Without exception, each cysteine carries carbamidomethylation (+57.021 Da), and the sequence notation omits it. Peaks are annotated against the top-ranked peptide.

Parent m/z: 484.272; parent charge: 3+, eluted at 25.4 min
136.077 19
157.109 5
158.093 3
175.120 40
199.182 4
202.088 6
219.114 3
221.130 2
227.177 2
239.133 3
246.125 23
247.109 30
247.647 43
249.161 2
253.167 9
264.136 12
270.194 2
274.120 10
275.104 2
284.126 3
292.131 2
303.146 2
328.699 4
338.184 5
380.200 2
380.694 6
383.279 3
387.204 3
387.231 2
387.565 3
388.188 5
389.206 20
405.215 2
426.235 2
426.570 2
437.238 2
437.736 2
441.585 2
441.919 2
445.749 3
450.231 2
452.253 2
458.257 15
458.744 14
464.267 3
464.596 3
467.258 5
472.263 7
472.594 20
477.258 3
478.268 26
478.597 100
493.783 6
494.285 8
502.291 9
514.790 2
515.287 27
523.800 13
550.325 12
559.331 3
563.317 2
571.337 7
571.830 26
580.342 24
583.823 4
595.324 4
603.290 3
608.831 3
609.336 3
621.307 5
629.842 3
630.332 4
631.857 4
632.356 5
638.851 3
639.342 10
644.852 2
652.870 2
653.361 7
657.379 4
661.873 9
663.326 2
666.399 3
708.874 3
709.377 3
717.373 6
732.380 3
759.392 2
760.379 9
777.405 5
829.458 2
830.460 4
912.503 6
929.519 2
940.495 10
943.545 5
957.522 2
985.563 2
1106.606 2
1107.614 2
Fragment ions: -
Best candidate: unassigned

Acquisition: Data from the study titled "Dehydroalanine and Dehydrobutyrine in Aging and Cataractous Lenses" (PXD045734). The sample was prepared from Homo sapiens. Conditions of this sample: material: lens fiber cells; extract: urea-insoluble fraction. For digestion, trypsin was used. Instrument = Q Exactive; fragmentation = HCD.